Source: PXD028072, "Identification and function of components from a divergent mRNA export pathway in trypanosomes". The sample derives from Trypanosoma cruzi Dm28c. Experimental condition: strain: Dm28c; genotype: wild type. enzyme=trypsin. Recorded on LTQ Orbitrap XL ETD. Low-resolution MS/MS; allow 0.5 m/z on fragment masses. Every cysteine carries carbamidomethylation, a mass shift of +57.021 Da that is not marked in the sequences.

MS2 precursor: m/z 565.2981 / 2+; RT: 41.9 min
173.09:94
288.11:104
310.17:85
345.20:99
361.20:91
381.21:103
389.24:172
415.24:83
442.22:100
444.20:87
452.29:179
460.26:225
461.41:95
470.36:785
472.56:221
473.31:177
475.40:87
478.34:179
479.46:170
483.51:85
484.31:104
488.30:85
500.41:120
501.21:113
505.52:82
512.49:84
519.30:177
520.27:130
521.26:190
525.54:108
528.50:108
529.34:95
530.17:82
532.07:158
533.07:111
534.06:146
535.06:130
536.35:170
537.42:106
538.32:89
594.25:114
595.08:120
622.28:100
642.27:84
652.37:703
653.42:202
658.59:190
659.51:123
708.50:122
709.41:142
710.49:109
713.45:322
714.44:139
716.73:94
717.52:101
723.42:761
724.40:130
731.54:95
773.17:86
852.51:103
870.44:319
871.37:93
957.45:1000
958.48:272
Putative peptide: TASFAVTAAYK [very high]
Modified residues: none
Calculated mass: 1128.5815 Da
Error: +0.1 ppm
Matched intensity: 48%
Bond coverage: 7 of 10
From protein: Aminopeptidase (TCDM_05225, V5BNS5)
Protein positions: 144-154
Annotated peaks: y_2 at 310.17, y_3 at 381.21, y_4 at 452.29, y_6 at 652.37, y_7 at 723.42, y_8 at 870.44, y_9 at 957.45, b_2 at 173.09, y_8-H2O at 852.51, y_9-H2O^2+ at 470.36, b_4-H2O at 389.24, b_5-H2O at 460.26, b_5-H2O 13C at 461.41, y_6 13C at 653.42, y_7 13C at 724.40, y_8 13C at 871.37, y_9 13C at 958.48